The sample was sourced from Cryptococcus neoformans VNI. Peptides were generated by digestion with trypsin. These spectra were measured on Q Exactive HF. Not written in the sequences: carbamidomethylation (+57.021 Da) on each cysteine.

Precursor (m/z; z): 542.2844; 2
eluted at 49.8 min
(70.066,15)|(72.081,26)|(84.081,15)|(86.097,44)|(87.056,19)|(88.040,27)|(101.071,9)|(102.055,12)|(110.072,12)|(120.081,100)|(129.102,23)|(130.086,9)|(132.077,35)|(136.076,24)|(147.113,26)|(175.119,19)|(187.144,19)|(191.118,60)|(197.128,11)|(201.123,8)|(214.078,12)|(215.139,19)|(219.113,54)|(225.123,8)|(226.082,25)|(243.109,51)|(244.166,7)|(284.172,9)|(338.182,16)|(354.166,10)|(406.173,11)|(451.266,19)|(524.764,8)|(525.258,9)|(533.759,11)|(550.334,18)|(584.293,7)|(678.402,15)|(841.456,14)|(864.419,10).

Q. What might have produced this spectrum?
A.
1) NQYQVLYR, 99%

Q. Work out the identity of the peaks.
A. 243.109 b2, 86.097 Imm-L/I, 72.081 Imm-V, 226.082 b2-NH3, 136.076 Imm-Y, 451.266 y3, 87.056 a1, 175.119 y1, 550.334 y4, 338.182 y2, 841.456 y6, 406.173 b3, 101.071 Imm-Q